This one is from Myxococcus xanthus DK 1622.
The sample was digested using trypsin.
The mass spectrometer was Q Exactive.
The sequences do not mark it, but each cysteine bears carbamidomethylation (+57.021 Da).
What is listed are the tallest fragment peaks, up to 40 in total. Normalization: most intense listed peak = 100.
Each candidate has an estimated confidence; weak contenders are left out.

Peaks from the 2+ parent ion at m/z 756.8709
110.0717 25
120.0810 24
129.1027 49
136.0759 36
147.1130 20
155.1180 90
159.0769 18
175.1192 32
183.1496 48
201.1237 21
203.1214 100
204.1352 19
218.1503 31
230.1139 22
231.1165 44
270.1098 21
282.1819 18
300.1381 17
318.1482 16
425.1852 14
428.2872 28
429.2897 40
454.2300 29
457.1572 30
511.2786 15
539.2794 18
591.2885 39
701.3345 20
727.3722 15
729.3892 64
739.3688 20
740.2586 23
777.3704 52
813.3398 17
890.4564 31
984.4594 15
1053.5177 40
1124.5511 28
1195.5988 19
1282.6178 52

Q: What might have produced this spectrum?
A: VMSAAYIWHSYGK
Confidence: 99%

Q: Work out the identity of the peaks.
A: 203.12 (a(2)), 777.37 (y(6)), 1282.62 (y(11)), 129.10 (y(1)-H2O), 231.12 (b(2)), 1053.52 (y(8)), 591.29 (y(5)), 136.08 (immonium Y), 890.46 (y(7)), 454.23 (y(4)), 1124.55 (y(9)), 110.07 (immonium H), 230.11 (int SAA), 147.11 (y(1)), 204.14 (y(2)), 1195.60 (y(10)), 159.08 (int SA), 300.14 (b(3)-H2O), 318.15 (b(3))

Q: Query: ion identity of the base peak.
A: The ion a(2) gives the peak at m/z 203.1214; it corresponds to the first 2 residues (VM), charge 1+, minus CO.